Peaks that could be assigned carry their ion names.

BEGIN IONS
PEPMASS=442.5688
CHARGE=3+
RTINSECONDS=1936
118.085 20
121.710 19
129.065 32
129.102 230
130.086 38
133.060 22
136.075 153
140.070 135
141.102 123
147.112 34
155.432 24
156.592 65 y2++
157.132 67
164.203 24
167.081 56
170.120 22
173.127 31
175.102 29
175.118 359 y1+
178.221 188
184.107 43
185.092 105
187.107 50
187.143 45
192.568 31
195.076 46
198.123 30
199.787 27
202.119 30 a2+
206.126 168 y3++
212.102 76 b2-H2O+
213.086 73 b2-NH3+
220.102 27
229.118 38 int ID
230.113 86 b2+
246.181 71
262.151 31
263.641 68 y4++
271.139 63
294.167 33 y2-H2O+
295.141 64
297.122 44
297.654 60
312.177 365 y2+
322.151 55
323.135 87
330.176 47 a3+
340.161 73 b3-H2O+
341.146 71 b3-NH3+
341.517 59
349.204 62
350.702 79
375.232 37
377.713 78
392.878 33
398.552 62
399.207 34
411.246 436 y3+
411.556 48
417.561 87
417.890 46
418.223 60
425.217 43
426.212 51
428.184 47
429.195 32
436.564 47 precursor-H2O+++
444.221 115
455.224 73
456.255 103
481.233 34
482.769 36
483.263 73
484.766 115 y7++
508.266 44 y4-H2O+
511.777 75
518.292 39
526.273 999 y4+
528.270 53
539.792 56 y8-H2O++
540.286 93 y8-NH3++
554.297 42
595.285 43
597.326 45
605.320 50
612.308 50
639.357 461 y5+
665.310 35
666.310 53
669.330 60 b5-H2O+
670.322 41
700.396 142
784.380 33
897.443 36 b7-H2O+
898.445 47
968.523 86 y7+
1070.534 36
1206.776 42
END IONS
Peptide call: QTQSK(gg)IDVHR (prob. 0.99)
PTMs: a diglycine remnant of ubiquitin on K5 | Molecular formula: C54H92N20O19 | Precursor error: -0.1 ppm | Bond coverage: 7 of 9 | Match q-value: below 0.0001 | Neutral mass: 1324.685 Da

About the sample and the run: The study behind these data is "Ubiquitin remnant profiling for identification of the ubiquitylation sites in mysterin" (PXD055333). The sample was prepared from Homo sapiens. Recorded for this sample: strain: HEK293T; material: cells; genotype: mysterin wild type overexpression; extract: K-ε-GG ubiquitin remnant peptide enrichment. Peptides were produced with trypsin as the protease. The mass spectrometer used was Orbitrap Fusion Lumos, with HCD as the fragmentation method.